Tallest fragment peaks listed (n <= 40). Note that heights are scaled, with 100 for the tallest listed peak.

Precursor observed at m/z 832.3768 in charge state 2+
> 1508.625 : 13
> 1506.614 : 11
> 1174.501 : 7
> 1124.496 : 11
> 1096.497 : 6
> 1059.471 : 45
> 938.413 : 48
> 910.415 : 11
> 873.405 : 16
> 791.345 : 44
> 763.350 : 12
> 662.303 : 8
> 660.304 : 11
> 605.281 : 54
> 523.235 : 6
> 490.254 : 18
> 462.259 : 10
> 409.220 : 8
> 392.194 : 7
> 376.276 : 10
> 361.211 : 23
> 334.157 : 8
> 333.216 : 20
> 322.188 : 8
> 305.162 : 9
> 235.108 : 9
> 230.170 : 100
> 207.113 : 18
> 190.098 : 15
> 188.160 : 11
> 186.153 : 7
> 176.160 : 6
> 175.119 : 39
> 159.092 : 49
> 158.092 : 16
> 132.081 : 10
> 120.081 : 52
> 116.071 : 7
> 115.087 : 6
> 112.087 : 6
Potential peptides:
1. (tmt)-MEDGEFWMSFR | confident
Error: +1.0 ppm; Backbone bonds with an ion: 10 of 10; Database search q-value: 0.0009; Protein's organism: Mus musculus; Observed mass: 1662.739 Da; Order taken from the database: none
Identified fragments: imm. R-NH3 112.087, imm. F 120.081, y1-NH3 158.092, imm. W 159.092, y1 175.119, internal SF-CO 207.113, intact tag 230.170, internal SF 235.108, y2-NH3 305.162, y2 322.188, a1 333.216, internal FW 334.157, b1 361.211, y3-NH3 392.194, y3 409.220, a2 462.259, b2 490.254, y4-NH3 523.235, b3 605.281, b4 662.303, a5 763.350, b5 791.345, y6 873.405, a6 910.415, b6 938.413, y8 1059.471, a7 1096.497, b7 1124.496, y9 1174.501

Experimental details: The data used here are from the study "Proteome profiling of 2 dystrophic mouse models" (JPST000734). Sample source (organism): Mus musculus. The sample: strain: C57BL/6 background; material: tibialis anterior muscle; health: mixed: healthy and Duchenne muscular dystrophy models; time: 80 weeks of age; multiplexed genotypes: wild type, mdx, mdx52 (3 mice each); fraction: IEF fraction 22. Peptides were produced with trypsin as the protease. Data were collected with HCD fragmentation on Q Exactive.